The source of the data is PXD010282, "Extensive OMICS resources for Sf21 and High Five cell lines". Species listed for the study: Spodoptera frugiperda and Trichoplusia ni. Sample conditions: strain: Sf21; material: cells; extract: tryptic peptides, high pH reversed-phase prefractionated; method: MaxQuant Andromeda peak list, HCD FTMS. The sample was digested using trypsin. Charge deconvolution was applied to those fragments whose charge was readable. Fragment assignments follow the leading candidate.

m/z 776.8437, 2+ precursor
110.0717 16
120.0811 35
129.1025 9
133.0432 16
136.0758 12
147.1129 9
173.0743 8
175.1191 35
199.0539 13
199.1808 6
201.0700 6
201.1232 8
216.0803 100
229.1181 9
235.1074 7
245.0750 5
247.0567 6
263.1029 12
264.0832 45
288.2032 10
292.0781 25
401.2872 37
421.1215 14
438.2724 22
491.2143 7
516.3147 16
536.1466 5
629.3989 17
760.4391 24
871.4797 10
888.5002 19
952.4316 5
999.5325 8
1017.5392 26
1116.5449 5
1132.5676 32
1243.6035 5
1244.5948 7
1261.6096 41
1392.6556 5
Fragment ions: 133.0432 -> a1; 175.1191 -> y1; 201.1232 -> internal LD-CO; 229.1181 -> internal LD; 245.0750 -> internal ED; 264.0832 -> a2; 288.2032 -> y2; 292.0781 -> b2; 401.2872 -> y3; 421.1215 -> b3; 516.3147 -> y4; 536.1466 -> b4; 629.3989 -> y5; 760.4391 -> y6; 871.4797 -> y7-NH3; 888.5002 -> y7; 999.5325 -> y8-H2O; 1017.5392 -> y8; 1132.5676 -> y9; 1243.6035 -> y10-H2O; 1244.5948 -> y10-NH3; 1261.6096 -> y10; 1392.6556 -> y11
Likeliest peptide: C(+57.02)MEDEQMLDLIR (confident, 99%)
Mods: carbamidomethylation on C1
Molecular formula: C62H105N17O23S3
Precursor mass error: -0.2 ppm
Share of listed intensity explained: 60%
Residues the ladder does not order: none